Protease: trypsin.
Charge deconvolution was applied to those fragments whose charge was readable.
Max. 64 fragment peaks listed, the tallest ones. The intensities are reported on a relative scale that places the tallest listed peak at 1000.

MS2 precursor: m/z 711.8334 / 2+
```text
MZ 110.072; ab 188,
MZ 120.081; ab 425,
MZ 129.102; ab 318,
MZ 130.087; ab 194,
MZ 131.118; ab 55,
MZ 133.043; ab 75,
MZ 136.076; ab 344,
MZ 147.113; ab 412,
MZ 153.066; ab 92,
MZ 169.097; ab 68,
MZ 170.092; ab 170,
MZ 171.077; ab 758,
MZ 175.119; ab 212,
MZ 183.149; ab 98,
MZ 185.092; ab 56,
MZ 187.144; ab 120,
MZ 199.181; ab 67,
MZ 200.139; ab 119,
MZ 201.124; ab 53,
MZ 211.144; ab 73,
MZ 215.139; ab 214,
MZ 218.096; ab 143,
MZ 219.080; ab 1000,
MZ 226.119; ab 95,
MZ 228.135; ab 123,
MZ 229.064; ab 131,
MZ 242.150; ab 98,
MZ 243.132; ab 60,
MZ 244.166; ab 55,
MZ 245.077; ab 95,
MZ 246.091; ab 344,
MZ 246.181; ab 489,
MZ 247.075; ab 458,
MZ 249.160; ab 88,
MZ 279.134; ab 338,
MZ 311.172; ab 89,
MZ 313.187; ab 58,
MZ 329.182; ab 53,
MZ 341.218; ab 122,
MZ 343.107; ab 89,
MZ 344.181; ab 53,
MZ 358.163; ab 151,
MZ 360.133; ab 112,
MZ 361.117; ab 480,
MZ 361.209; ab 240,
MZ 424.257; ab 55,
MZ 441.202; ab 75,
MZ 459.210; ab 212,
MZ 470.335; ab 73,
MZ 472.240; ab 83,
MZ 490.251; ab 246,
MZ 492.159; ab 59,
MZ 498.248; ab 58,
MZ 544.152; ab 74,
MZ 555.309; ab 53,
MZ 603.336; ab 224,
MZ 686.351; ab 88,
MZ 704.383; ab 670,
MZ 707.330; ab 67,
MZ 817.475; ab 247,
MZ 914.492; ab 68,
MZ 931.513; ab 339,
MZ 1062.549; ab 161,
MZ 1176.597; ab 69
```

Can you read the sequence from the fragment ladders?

For precursor m/z 711.8334 and charge 2+: neutral mass 1421.652 Da.

y series, reading in from the C-terminus, initial value water plus a proton (19.018):
y1 147.113: +128.095 = K
y2 246.181: +99.068 = V
y3 361.209: +115.028 = D
y4 490.251: +129.042 = E
y5 603.336: +113.085 = L/I
y6 704.383: +101.047 = T
y7 817.475: +113.092 = L/I
y8 931.513: +114.038 = N
y9 1062.549: +131.036 = M
y10 1176.597: +114.048 = N
From the last y ion to the whole peptide (MH+): 246.06 = a gap (could be D + M, in either order)

b ions: N-terminus first, starting mass one proton (1.007):
b2 247.075: +246.068 = a gap (could be D + M, in either order)
b3 361.117: +114.042 = N
b4 492.159: +131.042 = M

Putting the steps together: <246.068>NMNLTLEDVK. This is not a full sequence. Read L as L or I.

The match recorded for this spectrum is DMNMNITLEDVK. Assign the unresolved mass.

246.068 = DM (calculated 246.067)
Calculated mass 1421.653 Da; observed 1421.652 Da.

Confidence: secure, 99%
Matched peaks:
mz,ion
147.113,y1
246.181,y2
361.209,y3
490.251,y4
603.336,y5
704.383,y6
817.475,y7
931.513,y8
1062.549,y9
1176.597,y10
247.075,b2
361.117,b3
492.159,b4
129.102,y1-18
130.087,y1-17
344.181,y3-17
472.240,y4-18
914.492,y8-17
229.064,b2-18
343.107,b3-18
219.080,a2
187.144,int. IT-28
200.139,int. NI-28
215.139,int. IT
218.096,int. MN-28
228.135,int. NI
243.132,int. LE
245.077,int. ED
246.091,int. MN
311.172,int. NIT-18
329.182,int. NIT
358.163,int. LED
360.133,int. NMN
459.210,int. TLED